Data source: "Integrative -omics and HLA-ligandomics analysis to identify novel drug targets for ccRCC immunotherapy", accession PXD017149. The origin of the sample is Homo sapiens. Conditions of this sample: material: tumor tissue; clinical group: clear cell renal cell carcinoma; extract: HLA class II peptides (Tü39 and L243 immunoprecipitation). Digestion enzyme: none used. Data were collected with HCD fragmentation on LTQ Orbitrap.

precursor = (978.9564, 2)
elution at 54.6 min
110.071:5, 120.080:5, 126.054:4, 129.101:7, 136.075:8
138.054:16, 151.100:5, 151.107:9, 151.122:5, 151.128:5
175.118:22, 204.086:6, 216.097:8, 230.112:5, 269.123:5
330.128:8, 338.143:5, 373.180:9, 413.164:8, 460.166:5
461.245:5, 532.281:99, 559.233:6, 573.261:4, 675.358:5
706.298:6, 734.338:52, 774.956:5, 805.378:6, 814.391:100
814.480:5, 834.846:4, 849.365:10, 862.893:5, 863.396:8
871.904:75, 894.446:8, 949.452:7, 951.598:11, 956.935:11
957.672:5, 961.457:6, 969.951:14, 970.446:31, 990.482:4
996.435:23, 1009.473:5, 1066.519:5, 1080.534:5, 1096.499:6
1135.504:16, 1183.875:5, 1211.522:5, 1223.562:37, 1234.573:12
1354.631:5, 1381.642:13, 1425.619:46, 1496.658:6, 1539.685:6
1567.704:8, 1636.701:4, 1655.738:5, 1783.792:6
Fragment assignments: 175.118 is y1, 461.245 is y4, 532.281 is y5, 734.338 is y7, 849.365 is y8, 996.435 is y9, 814.391 is y14++, 871.904 is y15++, 330.128 is b3, 559.233 is b5, 706.298 is b6, 1223.562 is b10, 1425.619 is b12, 1496.658 is b13, 1567.704 is b14, 373.180 is y3-NH3, 1135.504 is y10-NH3, 1234.573 is y11-NH3, 1381.642 is y12-NH3, 862.893 is y15-H2O++, 863.396 is y15-NH3++, 413.164 is b4-H2O, 1636.701 is b15-H2O, 969.951 is precursor-H2O++, 970.446 is precursor-NH3++, 216.097 is int SQ, 230.112 is int TQ, 460.166 is int DDTQ, 120.080 is imm F
Peptide call: VDDTQFVRFDSDAASQR
Certainty: 0.99
Close rivals: nothing close
Calculated monoisotopic mass: 1955.8973 Da | Precursor error: +0.5 ppm | Share of listed intensity explained: 75% | Cleavages seen: 11 of 16 | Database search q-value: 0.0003 | Protein: HLA class I histocompatibility antigen, A alpha chain (HLA-A, P04439) | Protein positions: 52-68 | Observed mass: 1955.898 Da | Order not shown by the fragments: V1-D2, T4-Q5, V7-R8, S11-D12, S15-Q16